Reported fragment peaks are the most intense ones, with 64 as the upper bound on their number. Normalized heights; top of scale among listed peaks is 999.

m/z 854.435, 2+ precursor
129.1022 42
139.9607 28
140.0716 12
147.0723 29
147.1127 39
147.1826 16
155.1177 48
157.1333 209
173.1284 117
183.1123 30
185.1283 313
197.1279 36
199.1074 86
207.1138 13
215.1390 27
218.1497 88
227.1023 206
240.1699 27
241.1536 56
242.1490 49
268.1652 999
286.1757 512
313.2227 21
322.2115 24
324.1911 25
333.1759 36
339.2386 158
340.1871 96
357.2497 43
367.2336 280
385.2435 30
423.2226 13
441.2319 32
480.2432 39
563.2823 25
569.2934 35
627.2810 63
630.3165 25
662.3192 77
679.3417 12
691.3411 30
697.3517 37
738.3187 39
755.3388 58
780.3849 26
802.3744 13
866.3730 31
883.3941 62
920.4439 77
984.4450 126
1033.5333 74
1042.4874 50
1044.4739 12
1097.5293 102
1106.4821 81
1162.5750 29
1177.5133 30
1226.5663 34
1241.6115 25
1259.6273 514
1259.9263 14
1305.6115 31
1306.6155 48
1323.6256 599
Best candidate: ALTVPELTQQM(ox)FDAK
Estimated confidence: almost certain, 99%
Could also be: none
Modifications: oxidation on M11
Calculated mass: 1706.8549 Da
Matched intensity: 85%
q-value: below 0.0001
Observed mass: 1706.855 Da
Residues whose order the peaks leave open: A1-L2
Peaks accounted for: 268.1652: b3-H2O; 1323.6256: y11; 1259.6273: y11-CH4SO; 286.1757: b3; 185.1283: b2; 367.2336: b4-H2O; 157.1333: a2; 227.1023: PE internal; 984.4450: y8; 1097.5293: y9; 340.1871: PEL internal; 218.1497: y2; 199.1074: PE-CO internal; 662.3192: y11²⁺; 920.4439: y8-CH4SO; 1033.5333: y9-CH4SO; 627.2810: y5; 883.3941: y7; 755.3388: y6; 1306.6155: y11-H2O M+1; 357.2497: a4; 129.1022: y1-H2O; 738.3187: y6-NH3; 147.1127: y1; 480.2432: y4; 697.3517: PELTQQ internal; 333.1759: y3; 197.1279: VP internal; 569.2934: PELTQ internal; 1226.5663: y10; 441.2319: PELT internal; 866.3730: y7-NH3; 1305.6115: y11-H2O; 691.3411: y6-CH4SO; 385.2435: b4; 1162.5750: y10-CH4SO; 215.1390: LT internal; 630.3165: y11-CH4SO²⁺; 563.2823: y5-CH4SO

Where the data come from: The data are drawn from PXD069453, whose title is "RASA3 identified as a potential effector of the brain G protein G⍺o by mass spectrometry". The sample material stems from Mus musculus. Recorded for this sample: material: whole brain lysate immunoprecipitate; treatment: control IgG IP; extract: gel plug in-gel tryptic digest. Proteolytic enzyme: trypsin. Fragmentation: HCD; instrument: Q Exactive Plus.